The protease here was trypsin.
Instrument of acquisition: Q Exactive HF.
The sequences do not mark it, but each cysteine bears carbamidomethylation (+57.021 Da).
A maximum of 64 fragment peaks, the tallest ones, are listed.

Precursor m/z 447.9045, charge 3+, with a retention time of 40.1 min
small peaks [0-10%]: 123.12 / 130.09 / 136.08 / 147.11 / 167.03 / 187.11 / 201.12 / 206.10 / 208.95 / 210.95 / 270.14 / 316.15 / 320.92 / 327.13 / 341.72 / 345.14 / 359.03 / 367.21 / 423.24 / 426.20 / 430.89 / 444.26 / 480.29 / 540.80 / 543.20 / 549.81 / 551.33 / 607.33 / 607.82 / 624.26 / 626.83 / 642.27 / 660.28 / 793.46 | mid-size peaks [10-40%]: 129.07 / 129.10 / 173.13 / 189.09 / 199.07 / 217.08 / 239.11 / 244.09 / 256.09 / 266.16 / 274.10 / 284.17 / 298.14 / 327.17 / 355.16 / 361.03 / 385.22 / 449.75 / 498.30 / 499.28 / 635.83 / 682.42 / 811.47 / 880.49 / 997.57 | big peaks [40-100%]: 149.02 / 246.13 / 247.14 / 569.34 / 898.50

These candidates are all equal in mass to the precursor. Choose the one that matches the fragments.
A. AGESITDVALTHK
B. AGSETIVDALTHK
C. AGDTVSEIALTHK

Choose C, AGDTVSEIALTHK. Count the b and y ions that match: 11 for A, 11 for B and 19 for C.

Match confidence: secure, 99%
Peak identities:
129.07 b2
129.10 y1-H2O
130.09 y1-NH3
147.11 y1
173.13 int TV-CO
187.11 int VS
189.09 int DT-CO
199.07 int DT-H2O
201.12 int TV
217.08 int DT
239.11 int TH
244.09 b3
256.09 int GDT-H2O
266.16 y2-H2O
274.10 int GDT
284.17 y2
298.14 int DTV-H2O
316.15 int DTV
327.13 b4-H2O
341.72 y6²⁺
345.14 b4
367.21 y3-H2O
385.22 y3
423.24 int ALTH
426.20 b5-H2O
449.75 y8²⁺
480.29 y4-H2O
498.30 y4
499.28 y9²⁺
540.80 y10-H2O²⁺
549.81 y10²⁺
551.33 y5-H2O
569.34 y5
607.33 y11²⁺
607.82 y11²⁺+i
626.83 y12-H2O²⁺
635.83 y12²⁺
642.27 b7-H2O
660.28 b7
682.42 y6
793.46 y7-H2O
811.47 y7
880.49 y8-H2O
898.50 y8
997.57 y9